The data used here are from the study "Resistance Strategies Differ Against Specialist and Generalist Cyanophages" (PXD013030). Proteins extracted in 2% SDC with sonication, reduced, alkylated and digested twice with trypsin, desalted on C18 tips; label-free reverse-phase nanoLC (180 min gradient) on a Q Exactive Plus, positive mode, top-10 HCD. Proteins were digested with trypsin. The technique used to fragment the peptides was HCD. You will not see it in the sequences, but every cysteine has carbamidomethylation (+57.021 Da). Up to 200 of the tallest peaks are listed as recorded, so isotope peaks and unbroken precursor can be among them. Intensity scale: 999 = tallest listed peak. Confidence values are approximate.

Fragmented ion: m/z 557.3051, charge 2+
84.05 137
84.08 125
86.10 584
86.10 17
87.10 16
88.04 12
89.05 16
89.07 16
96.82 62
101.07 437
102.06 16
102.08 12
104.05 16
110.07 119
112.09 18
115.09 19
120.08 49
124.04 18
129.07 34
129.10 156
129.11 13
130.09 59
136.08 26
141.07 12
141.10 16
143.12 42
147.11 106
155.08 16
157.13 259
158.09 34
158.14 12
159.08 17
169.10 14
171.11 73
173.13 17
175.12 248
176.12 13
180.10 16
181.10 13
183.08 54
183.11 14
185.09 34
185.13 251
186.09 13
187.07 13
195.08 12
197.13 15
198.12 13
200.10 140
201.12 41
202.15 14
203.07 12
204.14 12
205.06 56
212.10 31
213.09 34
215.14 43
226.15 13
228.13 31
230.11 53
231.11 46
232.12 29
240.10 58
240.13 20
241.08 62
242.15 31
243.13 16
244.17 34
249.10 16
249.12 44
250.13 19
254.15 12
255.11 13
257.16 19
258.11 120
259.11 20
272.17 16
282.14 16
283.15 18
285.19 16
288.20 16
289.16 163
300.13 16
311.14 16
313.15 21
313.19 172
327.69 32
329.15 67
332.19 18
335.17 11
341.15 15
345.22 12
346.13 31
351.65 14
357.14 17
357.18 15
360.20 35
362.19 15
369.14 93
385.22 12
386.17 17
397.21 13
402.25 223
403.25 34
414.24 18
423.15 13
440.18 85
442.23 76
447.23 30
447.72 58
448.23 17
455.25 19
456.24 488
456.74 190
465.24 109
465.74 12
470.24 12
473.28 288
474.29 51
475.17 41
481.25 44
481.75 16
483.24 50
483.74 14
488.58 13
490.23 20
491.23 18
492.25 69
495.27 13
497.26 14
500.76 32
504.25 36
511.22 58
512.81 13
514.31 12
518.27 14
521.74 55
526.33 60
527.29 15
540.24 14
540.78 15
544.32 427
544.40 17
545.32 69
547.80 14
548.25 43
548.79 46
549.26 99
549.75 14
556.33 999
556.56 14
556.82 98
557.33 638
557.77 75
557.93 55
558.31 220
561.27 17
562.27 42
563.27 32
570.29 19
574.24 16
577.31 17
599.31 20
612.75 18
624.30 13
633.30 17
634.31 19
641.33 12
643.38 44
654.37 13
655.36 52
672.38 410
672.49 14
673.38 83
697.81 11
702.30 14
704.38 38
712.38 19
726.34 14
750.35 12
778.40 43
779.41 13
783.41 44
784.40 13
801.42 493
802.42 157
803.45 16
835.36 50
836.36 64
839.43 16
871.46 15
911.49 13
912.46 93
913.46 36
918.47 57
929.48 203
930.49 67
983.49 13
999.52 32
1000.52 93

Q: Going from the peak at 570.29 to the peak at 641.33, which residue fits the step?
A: The match is alanine (A): gap 71.04, residue mass 71.04.

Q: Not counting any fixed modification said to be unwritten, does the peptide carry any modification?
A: No, none.

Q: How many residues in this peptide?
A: Residues: 10.

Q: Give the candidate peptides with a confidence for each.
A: LAQEQAALNR (99%)

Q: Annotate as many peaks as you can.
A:
175.12  y1
289.16  y2
402.25  y3
473.28  y4
544.32  y5
672.38  y6
801.42  y7
929.48  y8
465.24  y8^2+
1000.52  y9
500.76  y9^2+
185.13  b2
313.19  b3
442.23  b4
570.29  b5
641.33  b6
158.09  y1-NH3
385.22  y3-NH3
527.29  y5-NH3
655.36  y6-NH3
783.41  y7-H2O
784.40  y7-NH3
912.46  y8-NH3
456.24  y8-H2O^2+
983.49  y9-NH3
492.25  y9-NH3^2+
624.30  b6-NH3
157.13  a2
285.19  a3
414.24  a4
548.79  precursor-NH3^2+
200.10  internal AQ
228.13  internal LN
230.11  internal QE-CO
240.10  internal QE-H2O
258.11  internal QE
311.14  internal AQE-H2O
329.15  internal AQE
386.17  internal QEQ
84.05  imm(E-H2O)
86.10  imm(L/I)
101.07  imm(Q)
102.06  imm(E)
112.09  imm(R-NH3)
87.10  imm(L/I) 13C
102.08  imm(Q) 13C
158.14  a2 13C
176.12  y1 13C
259.11  internal QE 13C
403.25  y3 13C
456.74  y8-H2O^2+ 13C
465.74  y8^2+ 13C
474.29  y4 13C
545.32  y5 13C
673.38  y6 13C
802.42  y7 13C
913.46  y8-NH3 13C
930.49  y8 13C

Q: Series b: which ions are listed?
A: b2, b3, b4, b5 and b6.